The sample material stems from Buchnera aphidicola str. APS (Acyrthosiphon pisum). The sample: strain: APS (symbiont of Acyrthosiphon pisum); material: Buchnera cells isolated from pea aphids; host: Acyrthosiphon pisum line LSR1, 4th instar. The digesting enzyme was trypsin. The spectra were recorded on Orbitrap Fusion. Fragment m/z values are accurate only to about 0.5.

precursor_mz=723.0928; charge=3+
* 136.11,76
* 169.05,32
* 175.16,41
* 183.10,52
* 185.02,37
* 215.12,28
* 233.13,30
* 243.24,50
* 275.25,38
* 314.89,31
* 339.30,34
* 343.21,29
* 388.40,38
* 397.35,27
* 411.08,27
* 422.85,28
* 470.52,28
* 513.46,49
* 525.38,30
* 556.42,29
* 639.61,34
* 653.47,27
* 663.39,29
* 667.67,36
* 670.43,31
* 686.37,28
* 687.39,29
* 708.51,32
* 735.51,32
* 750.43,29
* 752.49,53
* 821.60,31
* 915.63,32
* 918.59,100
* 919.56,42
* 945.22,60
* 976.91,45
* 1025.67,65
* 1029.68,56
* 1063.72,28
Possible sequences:
1. KPVLSNIYNIPIQWIIQK 99%
Modifications: none | Molecular formula: C104H167N25O25 | Precursor mass error: +0.0 ppm | Order not fixed by the main ion series: K1-S5, P11-Q13, W14-I15, Q17-K18
Fragment matches:
* 136.11,76 [imm Y]
* 169.05,32 [unassigned]
* 175.16,41 [unassigned]
* 183.10,52 [unassigned]
* 185.02,37 [unassigned]
* 215.12,28 [unassigned]
* 233.13,30 [unassigned]
* 243.24,50 [unassigned]
* 275.25,38 [y2]
* 314.89,31 [unassigned]
* 339.30,34 [unassigned]
* 343.21,29 [unassigned]
* 388.40,38 [y3]
* 397.35,27 [unassigned]
* 411.08,27 [unassigned]
* 422.85,28 [unassigned]
* 470.52,28 [unassigned]
* 513.46,49 [y8^2+]
* 525.38,30 [b5]
* 556.42,29 [unassigned]
* 639.61,34 [b6]
* 653.47,27 [unassigned]
* 663.39,29 [unassigned]
* 667.67,36 [unassigned]
* 670.43,31 [unassigned]
* 686.37,28 [unassigned]
* 687.39,29 [y5]
* 708.51,32 [y11^2+]
* 735.51,32 [b7-NH3]
* 750.43,29 [unassigned]
* 752.49,53 [b7]
* 821.60,31 [unassigned]
* 915.63,32 [b8]
* 918.59,100 [unassigned]
* 919.56,42 [unassigned]
* 945.22,60 [unassigned]
* 976.91,45 [unassigned]
* 1025.67,65 [y8]
* 1029.68,56 [b9]
* 1063.72,28 [unassigned]